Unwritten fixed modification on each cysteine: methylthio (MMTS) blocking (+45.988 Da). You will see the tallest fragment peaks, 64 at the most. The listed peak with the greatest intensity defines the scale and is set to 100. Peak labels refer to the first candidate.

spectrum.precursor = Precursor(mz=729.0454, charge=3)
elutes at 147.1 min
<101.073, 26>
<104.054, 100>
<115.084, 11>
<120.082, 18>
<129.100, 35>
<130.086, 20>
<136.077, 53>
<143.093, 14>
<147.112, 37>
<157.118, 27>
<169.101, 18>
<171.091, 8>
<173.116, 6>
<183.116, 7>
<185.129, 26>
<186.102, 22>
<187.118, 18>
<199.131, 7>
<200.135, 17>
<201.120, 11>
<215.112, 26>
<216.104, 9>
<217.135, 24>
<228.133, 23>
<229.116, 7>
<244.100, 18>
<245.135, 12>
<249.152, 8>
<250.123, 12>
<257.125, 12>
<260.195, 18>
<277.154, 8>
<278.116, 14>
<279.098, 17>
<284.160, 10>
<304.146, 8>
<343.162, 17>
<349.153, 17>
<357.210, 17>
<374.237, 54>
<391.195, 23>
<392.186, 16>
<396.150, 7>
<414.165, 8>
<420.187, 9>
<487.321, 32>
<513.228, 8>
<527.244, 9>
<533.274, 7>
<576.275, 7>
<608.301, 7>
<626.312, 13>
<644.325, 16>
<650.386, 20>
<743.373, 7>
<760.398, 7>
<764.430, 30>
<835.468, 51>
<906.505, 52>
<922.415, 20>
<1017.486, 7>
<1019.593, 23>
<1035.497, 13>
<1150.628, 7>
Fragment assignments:
immonium M: 104.05
y1-NH3: 130.09
immonium Y: 136.08
y1: 147.11
int LA: 185.13
int LN: 228.13
int DL: 229.12
int AAN: 257.13
y2: 260.20
int LY: 277.15
int NY: 278.12
int YD: 279.10
b3: 343.16
int ANY: 349.15
y3-NH3: 357.21
y3: 374.24
int NYL: 391.20
int AANY: 420.19
y4: 487.32
b5-H2O: 513.23
b6-H2O: 626.31
b6: 644.33
y5: 650.39
y6: 764.43
y7: 835.47
y8: 906.51
b8: 922.42
b9-H2O: 1017.49
y9: 1019.59
b9: 1035.50
y10: 1150.63
Top hit: VDQSTLYDLMLAANYLNIK
Estimated probability: 99%
Molecular formula: C98H157N23O31S; Calculated monoisotopic mass: 2184.1137 Da; Precursor error: +0.3 ppm; Intensity explained: 63%; Cleavages seen: 13 of 18

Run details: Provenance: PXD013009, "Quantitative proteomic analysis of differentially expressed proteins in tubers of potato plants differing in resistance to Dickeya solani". Source species: Solanum tuberosum. Experimental condition: material: tuber tissue. Protein cleavage by trypsin. Measurements were performed with Q Exactive as the instrument.